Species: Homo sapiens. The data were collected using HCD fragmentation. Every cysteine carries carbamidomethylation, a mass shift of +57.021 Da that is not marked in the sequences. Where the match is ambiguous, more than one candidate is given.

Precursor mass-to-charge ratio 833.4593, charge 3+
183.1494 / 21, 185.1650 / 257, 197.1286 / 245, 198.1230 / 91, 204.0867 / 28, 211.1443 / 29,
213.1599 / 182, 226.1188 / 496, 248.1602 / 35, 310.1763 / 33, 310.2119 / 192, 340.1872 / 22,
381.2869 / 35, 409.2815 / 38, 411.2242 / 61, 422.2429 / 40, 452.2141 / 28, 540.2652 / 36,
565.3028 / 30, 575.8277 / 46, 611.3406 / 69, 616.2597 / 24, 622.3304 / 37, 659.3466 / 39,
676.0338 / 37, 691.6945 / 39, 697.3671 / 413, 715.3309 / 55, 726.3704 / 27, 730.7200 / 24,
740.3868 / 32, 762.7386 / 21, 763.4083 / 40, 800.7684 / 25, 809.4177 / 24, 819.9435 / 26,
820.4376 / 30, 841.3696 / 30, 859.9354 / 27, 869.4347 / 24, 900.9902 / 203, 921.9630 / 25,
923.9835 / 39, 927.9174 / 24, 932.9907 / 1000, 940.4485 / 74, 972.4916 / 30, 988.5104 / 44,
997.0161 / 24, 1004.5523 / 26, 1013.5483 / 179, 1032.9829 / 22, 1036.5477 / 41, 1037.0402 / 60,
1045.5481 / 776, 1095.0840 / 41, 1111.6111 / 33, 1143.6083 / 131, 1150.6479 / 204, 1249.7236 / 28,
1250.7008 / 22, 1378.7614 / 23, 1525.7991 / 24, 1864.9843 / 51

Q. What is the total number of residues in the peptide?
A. The peptide is 22 residues long.

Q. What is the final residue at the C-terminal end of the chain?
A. K, that is, lysine.

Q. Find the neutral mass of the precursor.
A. 2497.356 Da, obtained as 3 × (m/z − 1.00728).

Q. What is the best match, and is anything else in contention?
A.
- VLPVPQPEIM[Oxidation]EVPKAKDTVYTK | 99%

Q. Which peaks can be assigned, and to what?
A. 248.1602 -> y2 | 411.2242 -> y3 | 611.3406 -> y5 | 726.3704 -> y6 | 1150.6479 -> y10 | 575.8277 -> y10 2+ | 1249.7236 -> y11 | 1378.7614 -> y12 | 1525.7991 -> y13 | 763.4083 -> y13 2+ | 819.9435 -> y14 2+ | 1864.9843 -> y16 | 932.9907 -> y16 2+ | 997.0161 -> y17 2+ | 1045.5481 -> y18 2+ | 1095.0840 -> y19 2+ | 1143.6083 -> y20 2+ | 762.7386 -> y20 3+ | 213.1599 -> b2 | 310.2119 -> b3 | 409.2815 -> b4 | 900.9902 -> y16-CH4SO 2+ | 923.9835 -> y16-H2O 2+ | 988.5104 -> y17-NH3 2+ | 1013.5483 -> y18-CH4SO 2+ | 1037.0402 -> y18-NH3 2+ | 1111.6111 -> y20-CH4SO 2+ | 185.1650 -> a2 | 381.2869 -> a4 | 183.1494 -> int LP-CO | 197.1286 -> int PV | 198.1230 -> int PQ-CO | 211.1443 -> int LP | 226.1188 -> int PQ | 340.1872 -> int PEI | 422.2429 -> int PVPQ | 452.2141 -> int PQPE | 565.3028 -> int PQPEI | 715.3309 -> int PEIM[Oxidation]EV